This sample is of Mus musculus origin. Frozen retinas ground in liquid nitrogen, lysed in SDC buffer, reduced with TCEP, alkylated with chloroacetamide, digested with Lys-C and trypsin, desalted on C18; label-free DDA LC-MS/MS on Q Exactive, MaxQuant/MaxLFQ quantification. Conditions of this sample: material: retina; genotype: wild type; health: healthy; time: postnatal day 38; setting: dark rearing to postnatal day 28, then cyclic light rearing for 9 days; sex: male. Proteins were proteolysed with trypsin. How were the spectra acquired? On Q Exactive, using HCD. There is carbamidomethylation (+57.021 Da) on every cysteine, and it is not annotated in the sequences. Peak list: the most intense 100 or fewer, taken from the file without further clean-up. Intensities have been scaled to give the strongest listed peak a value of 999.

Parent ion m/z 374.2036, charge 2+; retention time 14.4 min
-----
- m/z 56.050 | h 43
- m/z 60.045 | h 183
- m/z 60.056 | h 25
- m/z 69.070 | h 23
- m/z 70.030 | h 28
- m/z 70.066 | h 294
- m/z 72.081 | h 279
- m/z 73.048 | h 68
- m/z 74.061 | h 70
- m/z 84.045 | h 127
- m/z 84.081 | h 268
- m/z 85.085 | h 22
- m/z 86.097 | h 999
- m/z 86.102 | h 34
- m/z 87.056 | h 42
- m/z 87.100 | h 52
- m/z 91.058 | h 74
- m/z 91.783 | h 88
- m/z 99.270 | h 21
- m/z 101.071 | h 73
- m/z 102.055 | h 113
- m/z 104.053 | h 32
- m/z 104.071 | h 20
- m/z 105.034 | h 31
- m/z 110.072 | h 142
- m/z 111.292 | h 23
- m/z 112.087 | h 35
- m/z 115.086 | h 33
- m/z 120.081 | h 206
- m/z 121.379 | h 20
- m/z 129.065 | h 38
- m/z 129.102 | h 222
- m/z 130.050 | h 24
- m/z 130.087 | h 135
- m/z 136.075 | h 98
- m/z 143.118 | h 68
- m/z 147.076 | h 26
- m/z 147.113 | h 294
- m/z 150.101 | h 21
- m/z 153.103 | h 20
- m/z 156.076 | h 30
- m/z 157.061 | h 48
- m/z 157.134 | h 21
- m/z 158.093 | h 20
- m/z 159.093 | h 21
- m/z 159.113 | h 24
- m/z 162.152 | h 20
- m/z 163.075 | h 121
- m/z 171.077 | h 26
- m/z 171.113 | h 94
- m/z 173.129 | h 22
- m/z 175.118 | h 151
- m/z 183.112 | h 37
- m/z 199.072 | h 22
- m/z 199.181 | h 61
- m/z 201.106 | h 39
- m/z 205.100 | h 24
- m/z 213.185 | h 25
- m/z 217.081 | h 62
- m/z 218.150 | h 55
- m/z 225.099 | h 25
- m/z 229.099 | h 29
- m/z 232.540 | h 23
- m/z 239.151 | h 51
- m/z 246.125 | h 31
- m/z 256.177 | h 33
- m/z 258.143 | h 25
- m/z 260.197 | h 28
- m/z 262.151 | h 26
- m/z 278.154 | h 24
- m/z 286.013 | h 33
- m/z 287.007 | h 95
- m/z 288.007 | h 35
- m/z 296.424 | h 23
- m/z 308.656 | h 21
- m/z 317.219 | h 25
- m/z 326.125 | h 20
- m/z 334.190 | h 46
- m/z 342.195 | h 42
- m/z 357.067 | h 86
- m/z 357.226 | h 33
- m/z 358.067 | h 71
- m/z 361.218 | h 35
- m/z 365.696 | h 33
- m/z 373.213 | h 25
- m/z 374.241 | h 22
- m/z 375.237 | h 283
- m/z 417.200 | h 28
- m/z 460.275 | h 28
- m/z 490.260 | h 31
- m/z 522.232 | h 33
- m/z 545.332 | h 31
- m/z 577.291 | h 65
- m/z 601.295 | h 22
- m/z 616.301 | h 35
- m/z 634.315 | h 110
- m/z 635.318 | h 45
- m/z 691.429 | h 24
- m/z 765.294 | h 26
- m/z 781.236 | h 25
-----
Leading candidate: LGSEVSR (almost certain)
Modifications: none; Precursor mass error: +0.5 ppm; Bond coverage: 6 of 6; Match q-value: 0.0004; Protein match: RAB11-binding protein RELCH (Relch, Q148V7); Residues: 505-511; Measured neutral mass: 746.393 Da; Order not fixed by the main ion series: none
Peak annotations:
m/z 86.097: imm. L/I
m/z 72.081: imm. V
m/z 60.045: imm. S
m/z 175.118: y1
m/z 84.045: imm. E-H2O
m/z 102.055: imm. E
m/z 634.315: y6
m/z 171.113: b2
m/z 143.118: a2
m/z 577.291: y5
m/z 87.100: imm. L/I+i
m/z 635.318: y6+i
m/z 112.087: imm. R-NH3
m/z 361.218: y3
m/z 616.301: y6-H2O
m/z 490.260: y4
m/z 262.151: y2
m/z 258.143: b3
m/z 308.656: y6-H2O^2
m/z 158.093: y1-NH3
m/z 153.103: b2-H2O